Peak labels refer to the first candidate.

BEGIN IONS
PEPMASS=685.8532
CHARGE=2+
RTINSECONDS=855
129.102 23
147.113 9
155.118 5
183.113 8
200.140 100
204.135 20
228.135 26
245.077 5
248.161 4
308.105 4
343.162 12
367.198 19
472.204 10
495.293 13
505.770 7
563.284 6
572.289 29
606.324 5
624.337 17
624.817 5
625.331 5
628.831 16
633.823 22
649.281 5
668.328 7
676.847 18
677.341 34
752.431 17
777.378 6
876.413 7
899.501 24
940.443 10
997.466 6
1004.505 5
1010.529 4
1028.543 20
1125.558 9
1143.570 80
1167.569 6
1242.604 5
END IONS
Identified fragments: y1 +K (147.113), y2 +G (204.135), y3 +Y (367.198), y4 +K (495.293), y5 +E (624.337), y6 +K (752.431), y7 +F (899.501), y8 +E (1028.543), y9 +D (1143.570), y9²⁺ (572.289), y10²⁺ +I (628.831), b2 +NI (228.135), b3 +D (343.162), b4 +E (472.204), b7 +FKE (876.413), b8 +K (1004.505), b9 +Y (1167.569), y1-H2O (129.102), y5-H2O (606.324), y8-H2O (1010.529), y8-H2O²⁺ (505.770), y9-H2O (1125.558), y9-H2O²⁺ (563.284), a2 (200.140), prec-H2O²⁺ (676.847), prec-NH3²⁺ (677.341), int. DE (245.077)
Proposed sequence: NIDEFKEKYGK (0.99)
Modifications: none; Molecular formula: C62H95N15O20; Precursor mass error: +3.0 ppm; Bonds covered: 10 of 10; Stretches of unproven order: none

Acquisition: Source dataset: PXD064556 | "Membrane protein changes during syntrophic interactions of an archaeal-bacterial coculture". The study's record names Nitratidesulfovibrio vulgaris str. Hildenborough and Methanococcus maripaludis S2. Digestion enzyme: trypsin. The measurements used Orbitrap Exploris 480 as the mass spectrometer and HCD for fragmentation.